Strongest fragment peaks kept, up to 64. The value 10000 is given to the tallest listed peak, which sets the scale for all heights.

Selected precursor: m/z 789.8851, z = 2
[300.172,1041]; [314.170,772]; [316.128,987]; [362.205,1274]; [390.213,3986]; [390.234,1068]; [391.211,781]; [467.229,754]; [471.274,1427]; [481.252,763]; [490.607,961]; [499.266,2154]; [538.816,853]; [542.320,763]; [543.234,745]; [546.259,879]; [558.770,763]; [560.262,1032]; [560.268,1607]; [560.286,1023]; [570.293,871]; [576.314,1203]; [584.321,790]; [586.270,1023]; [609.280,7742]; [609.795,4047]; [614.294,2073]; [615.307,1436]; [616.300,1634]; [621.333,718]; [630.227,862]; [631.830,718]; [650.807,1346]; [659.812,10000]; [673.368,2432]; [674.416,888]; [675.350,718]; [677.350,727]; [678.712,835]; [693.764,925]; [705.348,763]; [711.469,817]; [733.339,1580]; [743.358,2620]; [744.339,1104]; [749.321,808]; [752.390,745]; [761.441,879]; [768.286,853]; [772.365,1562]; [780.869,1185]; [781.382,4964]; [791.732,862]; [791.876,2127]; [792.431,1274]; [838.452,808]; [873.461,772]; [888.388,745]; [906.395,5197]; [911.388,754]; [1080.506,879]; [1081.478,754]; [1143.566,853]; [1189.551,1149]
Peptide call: LFTHDEYPSVWGK
Confidence: 99%
Formula: C75H103N17O21
Calculated mass: 1577.7514 Da
Precursor mass error: +2.7 ppm
Bond coverage: 8 of 12
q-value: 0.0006
Annotated peaks:
362.205 → b3+
390.213 → y3+
471.274 → y4-H2O+
481.252 → b4-H2O+
499.266 → b4+
576.314 → y5+
586.270 → b10-H2O++
609.280 → y10++
614.294 → b5+
650.807 → y11-H2O++
659.812 → y11++
673.368 → y6+
733.339 → y12++
780.869 → prec-H2O++
888.388 → b7-H2O+
906.395 → b7+
1080.506 → y9+
1189.551 → b10+

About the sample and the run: Species: Phocaeicola dorei CL02T00C15. The sample: strain: CL02T00C15; medium: SAB+ broth. Digestion protease: trypsin. Instrument used: timsTOF Pro.